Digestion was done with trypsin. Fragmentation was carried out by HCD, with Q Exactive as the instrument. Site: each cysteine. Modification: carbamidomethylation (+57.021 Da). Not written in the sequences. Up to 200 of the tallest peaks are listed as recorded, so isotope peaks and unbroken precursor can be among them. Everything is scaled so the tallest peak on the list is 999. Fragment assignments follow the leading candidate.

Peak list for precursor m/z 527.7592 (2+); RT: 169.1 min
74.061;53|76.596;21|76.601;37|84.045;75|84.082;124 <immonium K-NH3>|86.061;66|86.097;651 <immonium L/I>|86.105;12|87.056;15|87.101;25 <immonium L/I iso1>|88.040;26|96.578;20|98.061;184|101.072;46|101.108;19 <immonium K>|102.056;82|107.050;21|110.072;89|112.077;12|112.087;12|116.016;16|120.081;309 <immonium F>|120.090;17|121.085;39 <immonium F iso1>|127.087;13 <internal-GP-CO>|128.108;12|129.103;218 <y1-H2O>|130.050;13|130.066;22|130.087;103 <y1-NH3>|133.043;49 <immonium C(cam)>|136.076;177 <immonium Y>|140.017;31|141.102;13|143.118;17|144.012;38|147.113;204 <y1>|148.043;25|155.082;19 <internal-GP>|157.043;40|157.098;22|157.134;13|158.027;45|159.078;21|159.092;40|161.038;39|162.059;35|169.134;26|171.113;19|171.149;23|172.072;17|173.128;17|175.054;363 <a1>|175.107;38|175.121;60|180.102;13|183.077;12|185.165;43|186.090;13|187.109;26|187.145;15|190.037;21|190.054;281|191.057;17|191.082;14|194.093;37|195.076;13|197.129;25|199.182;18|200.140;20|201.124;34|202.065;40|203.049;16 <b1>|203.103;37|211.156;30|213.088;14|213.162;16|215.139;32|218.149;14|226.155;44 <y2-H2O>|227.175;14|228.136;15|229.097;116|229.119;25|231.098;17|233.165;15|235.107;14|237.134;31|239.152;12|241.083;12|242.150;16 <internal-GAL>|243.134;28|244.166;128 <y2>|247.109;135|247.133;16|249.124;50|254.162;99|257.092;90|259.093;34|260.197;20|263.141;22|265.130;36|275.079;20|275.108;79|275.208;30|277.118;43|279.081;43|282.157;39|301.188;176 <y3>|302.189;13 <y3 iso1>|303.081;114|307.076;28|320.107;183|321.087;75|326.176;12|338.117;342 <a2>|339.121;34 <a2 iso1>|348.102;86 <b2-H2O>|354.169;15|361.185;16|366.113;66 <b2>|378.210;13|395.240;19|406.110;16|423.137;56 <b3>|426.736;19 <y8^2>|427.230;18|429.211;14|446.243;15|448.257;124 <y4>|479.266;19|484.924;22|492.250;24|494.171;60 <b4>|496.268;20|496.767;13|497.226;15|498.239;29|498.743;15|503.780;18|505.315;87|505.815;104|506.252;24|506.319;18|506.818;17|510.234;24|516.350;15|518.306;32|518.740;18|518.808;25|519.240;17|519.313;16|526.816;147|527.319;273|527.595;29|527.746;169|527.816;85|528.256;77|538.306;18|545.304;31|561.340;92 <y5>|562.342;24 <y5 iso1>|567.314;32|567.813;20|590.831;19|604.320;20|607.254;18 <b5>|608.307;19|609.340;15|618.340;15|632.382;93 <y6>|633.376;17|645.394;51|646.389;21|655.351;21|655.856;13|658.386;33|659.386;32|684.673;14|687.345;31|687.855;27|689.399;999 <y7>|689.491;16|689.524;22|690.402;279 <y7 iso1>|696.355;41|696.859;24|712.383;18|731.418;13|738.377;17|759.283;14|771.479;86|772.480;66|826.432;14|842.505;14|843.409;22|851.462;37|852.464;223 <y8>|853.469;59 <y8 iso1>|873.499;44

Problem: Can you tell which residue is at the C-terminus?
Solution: That is lysine (K).

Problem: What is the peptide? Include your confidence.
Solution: [Acetyl]-CYGALFGPK (prob. 90%)